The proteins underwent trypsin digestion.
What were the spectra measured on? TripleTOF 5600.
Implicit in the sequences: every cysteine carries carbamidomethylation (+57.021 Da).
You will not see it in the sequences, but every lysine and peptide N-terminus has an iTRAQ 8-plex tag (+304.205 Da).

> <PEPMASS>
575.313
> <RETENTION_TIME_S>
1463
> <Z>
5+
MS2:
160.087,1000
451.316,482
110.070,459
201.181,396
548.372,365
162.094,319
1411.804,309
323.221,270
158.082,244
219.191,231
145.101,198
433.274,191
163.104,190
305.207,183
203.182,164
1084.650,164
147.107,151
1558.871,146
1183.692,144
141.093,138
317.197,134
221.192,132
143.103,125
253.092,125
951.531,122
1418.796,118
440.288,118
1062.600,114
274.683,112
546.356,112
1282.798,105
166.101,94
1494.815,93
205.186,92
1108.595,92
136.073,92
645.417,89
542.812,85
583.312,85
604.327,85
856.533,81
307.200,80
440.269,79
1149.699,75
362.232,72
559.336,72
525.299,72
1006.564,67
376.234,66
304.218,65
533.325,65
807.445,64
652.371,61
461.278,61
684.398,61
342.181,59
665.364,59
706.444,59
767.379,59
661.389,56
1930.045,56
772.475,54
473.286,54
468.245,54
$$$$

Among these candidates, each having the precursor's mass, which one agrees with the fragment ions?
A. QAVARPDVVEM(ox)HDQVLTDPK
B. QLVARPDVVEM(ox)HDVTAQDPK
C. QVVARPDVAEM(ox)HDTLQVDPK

Candidate B, QLVARPDVVEM(ox)HDVTAQDPK. Tally of matched b and y ions: 3 for A, 12 for B and 3 for C.

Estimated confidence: 0.99
Annotated peaks: 110.07 immonium H, 433.27 b1, 451.32 y1, 546.36 b2, 548.37 y2, 604.33 b13 3+, 645.42 b3, 1062.60 y7, 1084.65 b7, 1183.69 b8, 1282.80 b9, 1411.80 b10, 1558.87 b11